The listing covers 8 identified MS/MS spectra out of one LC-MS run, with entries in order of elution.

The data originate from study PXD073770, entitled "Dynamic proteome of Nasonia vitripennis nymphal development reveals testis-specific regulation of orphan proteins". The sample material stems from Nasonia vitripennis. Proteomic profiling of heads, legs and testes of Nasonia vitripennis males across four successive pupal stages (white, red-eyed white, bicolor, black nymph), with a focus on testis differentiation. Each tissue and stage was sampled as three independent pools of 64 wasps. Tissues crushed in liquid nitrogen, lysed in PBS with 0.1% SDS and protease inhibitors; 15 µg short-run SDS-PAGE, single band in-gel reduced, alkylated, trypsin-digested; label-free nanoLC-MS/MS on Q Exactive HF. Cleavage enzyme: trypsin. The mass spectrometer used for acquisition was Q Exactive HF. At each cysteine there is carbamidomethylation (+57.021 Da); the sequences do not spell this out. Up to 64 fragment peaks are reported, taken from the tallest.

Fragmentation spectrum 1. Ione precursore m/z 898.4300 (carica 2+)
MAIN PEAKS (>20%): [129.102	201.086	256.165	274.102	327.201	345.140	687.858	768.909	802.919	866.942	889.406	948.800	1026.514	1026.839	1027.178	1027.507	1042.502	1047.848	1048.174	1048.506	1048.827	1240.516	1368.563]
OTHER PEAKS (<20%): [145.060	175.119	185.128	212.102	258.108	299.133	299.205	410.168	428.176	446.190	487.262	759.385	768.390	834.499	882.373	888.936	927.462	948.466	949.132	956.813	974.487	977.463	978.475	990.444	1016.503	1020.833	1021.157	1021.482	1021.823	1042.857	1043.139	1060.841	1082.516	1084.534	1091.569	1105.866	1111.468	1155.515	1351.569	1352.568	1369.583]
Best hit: LAAAVQETQSDSEESTK via the M+2 peak
Reliability: fairly high
Other possibilities: none in contention
Fragment annotation:
mz,ion
129.102,y1-H2O
185.128,b2
256.165,b3
299.205,a4
327.201,b4
882.373,y8
1111.468,y10
1240.516,y11
1368.563,y12

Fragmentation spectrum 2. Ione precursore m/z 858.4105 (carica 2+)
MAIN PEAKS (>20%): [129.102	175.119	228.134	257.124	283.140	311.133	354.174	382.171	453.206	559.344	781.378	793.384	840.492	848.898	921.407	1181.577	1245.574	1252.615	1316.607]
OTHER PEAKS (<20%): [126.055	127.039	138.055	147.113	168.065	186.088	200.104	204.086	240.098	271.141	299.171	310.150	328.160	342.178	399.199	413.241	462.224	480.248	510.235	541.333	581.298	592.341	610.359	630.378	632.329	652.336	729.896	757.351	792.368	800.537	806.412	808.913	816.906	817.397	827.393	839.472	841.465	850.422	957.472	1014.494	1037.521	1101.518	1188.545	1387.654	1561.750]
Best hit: QGAAAAGSSGGTFATSM(+15.99)VK via the M+1 peak
Reliability: high
Other possibilities: none in contention
Fragment annotation:
mz,ion
129.102,y1-H2O
147.113,y1
186.088,b2
200.104,GAA internal
240.098,b3-NH3
257.124,b3
271.141,GAAA internal
310.150,b4-H2O
311.133,b4-NH3
328.160,b4
382.171,b5-NH3
399.199,b5
453.206,b6-NH3
480.248,y4
510.235,b7-NH3
581.298,y5
652.336,y6
848.898,prec-H2O++
957.472,y9
1014.494,y10
1037.521,y11-CH4SO
1101.518,y11
1181.577,y13-CH4SO
1188.545,y12
1245.574,y13
1252.615,y14-CH4SO
1316.607,y14
1387.654,y15

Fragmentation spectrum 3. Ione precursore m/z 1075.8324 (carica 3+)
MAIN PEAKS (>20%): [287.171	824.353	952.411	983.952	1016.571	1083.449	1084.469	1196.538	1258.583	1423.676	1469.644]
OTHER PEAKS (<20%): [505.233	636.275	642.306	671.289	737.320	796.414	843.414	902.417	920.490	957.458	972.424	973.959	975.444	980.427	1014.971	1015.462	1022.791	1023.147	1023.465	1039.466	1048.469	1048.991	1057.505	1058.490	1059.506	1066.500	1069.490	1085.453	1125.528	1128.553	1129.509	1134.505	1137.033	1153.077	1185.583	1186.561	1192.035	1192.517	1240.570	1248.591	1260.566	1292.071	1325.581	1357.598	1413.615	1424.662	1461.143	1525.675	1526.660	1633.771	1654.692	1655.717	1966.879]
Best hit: TGKPEESIDTAEPSKESNQLMQSTMSNER via the M+1 peak
Reliability: high
Other possibilities: none in contention
Fragment annotation:
mz,ion
287.171,b3
505.233,y4
636.275,y5
642.306,b6
671.289,PEESID internal
737.320,y6
824.353,y7
952.411,y8
957.458,b9
975.444,y17-NH3++
983.952,y17++
1014.971,b19++
1039.466,y18-H2O++
1048.469,y18++
1058.490,b10
1069.490,prec-H2O+++
1083.449,y9
1125.528,y20-H2O++
1134.505,y20++
1137.033,b21++
1192.035,y21++
1196.538,y10
1240.570,b12-H2O
1248.591,y22++
1258.583,b12
1292.071,y23++
1424.662,b14-H2O
1461.143,b27++
1469.644,y26++
1525.675,y13
1654.692,y14
1966.879,y17

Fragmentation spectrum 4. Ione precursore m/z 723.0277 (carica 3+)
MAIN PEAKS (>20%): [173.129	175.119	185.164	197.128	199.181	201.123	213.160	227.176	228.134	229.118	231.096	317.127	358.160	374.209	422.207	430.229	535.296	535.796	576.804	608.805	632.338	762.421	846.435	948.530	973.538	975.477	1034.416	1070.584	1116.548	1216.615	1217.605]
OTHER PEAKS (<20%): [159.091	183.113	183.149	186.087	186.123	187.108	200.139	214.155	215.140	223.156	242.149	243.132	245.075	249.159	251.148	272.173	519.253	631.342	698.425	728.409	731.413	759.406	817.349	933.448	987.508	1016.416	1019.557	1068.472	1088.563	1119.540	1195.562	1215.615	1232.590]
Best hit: QIESTDTGSDLASVNILM(+15.99)QK via the M+1 peak
Reliability: fairly high
Other possibilities: none in contention
Fragment annotation:
mz,ion
214.155,a2
242.149,b2
422.207,y3
535.296,y4
631.342,y5-NH3
698.425,y6-CH4SO
762.421,y6
948.530,y8
1016.416,b10-H2O
1019.557,y9
1034.416,b10

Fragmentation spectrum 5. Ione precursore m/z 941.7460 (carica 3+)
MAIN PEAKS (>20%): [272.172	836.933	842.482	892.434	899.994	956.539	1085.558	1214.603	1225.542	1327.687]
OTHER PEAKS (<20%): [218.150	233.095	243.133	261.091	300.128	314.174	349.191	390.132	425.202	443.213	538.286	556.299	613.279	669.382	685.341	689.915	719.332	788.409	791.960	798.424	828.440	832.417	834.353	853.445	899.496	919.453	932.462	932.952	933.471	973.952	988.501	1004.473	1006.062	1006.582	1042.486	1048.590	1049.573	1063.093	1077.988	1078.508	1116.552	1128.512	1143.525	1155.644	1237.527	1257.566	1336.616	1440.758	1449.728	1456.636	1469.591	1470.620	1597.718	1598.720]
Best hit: MEEFMAHYGEPFKPCDLLYDMAK via the M+1 peak
Reliability: high
Other possibilities: none in contention
Fragment annotation:
mz,ion
218.150,y2
233.095,a2
261.091,b2
349.191,y3
390.132,b3
613.279,y10++
853.445,y7
892.434,y15++
973.952,y16++
1042.486,y17++
1077.988,y18++
1128.512,y9
1143.525,y19++
1225.542,y10
1237.527,b20++
1336.616,y11-NH3
1469.591,b12

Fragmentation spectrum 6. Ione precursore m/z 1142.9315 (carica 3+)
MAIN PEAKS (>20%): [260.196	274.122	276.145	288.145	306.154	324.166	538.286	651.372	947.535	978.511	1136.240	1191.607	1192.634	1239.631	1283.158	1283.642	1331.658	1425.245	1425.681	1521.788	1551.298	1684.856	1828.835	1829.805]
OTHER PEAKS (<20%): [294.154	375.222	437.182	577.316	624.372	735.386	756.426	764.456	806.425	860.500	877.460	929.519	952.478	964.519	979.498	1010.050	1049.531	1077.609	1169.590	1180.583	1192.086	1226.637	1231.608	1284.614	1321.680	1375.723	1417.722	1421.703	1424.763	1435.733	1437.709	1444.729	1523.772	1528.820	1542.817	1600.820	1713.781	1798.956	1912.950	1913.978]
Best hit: HSVPGVGLISPPPHHDIYSIEDLAELIYDLK via the M+2 peak
Reliability: high
Other possibilities: none in contention
Fragment annotation:
mz,ion
260.196,y2
306.154,b3-H2O
324.166,b3
375.222,y3
538.286,y4
577.316,b6
651.372,y5
764.456,y6
860.500,b9
929.519,b10-H2O
947.535,b10
952.478,b18++
964.519,y8
1077.609,y9
1136.240,prec-H2O+++
1192.634,y10
1239.631,y21++
1283.158,y22++
1321.680,y11
1375.723,b14
1417.722,y12-NH3
1424.763,y25++
1521.788,y13
1542.817,y28-NH3++
1551.298,y28++
1600.820,y29++
1684.856,y14
1912.950,y16

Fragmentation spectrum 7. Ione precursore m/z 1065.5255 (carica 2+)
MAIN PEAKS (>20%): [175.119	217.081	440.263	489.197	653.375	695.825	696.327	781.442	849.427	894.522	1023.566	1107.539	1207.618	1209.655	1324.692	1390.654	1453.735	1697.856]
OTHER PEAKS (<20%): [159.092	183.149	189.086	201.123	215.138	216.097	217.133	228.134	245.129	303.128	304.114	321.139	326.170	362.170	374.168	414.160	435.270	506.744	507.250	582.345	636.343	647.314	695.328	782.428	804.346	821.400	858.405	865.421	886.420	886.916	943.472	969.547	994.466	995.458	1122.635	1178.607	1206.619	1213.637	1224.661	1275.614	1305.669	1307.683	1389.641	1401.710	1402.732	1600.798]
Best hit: TDSQPFEDSVELQAFFLR via the M+1 peak
Reliability: fairly high
Other possibilities: none in contention
Fragment annotation:
mz,ion
175.119,y1
189.086,a2
216.097,SQ internal
217.081,b2
217.133,PF-CO internal
245.129,PF internal
304.114,b3
414.160,b4-H2O
435.270,y3
489.197,PFED internal
582.345,y4
636.343,y5-NH3
653.375,y5
781.442,y6
849.427,y14++
894.522,y7
1023.566,y8
1122.635,y9
1209.655,y10
1307.683,y11-NH3
1324.692,y11
1453.735,y12
1600.798,y13
1697.856,y14

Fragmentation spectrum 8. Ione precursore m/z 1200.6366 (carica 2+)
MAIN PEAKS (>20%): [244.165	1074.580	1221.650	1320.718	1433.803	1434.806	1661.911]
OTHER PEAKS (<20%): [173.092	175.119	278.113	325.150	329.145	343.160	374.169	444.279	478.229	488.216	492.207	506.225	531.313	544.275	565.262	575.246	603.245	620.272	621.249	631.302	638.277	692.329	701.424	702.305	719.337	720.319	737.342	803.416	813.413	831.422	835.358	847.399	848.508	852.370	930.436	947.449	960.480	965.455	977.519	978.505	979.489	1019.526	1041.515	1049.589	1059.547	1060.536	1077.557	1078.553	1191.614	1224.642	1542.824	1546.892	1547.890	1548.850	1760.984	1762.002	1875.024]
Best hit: TASTYNVDILVFPEFGLSSLPK via the M+2 peak
Reliability: high
Other possibilities: none in contention
Fragment annotation:
mz,ion
173.092,b2
244.165,y2
278.113,YN internal
329.145,NVD internal
343.160,b4-H2O
374.169,FPE internal
444.279,y4
478.229,TYNV internal
492.207,YNVD internal
506.225,b5-H2O
531.313,y5
544.275,PEFGL internal
620.272,b6-H2O
621.249,b6-NH3
638.277,b6
701.424,y7
719.337,b7-H2O
720.319,b7-NH3
737.342,b7
852.370,b8
947.449,b9-H2O
965.455,b9
1060.536,b10-H2O
1074.580,y10
1221.650,y11
1320.718,y12
1433.803,y13
1434.806,y13 isotope
1546.892,y14
1547.890,y14 isotope
1661.911,y15
1760.984,y16
1762.002,y16 isotope
1875.024,y17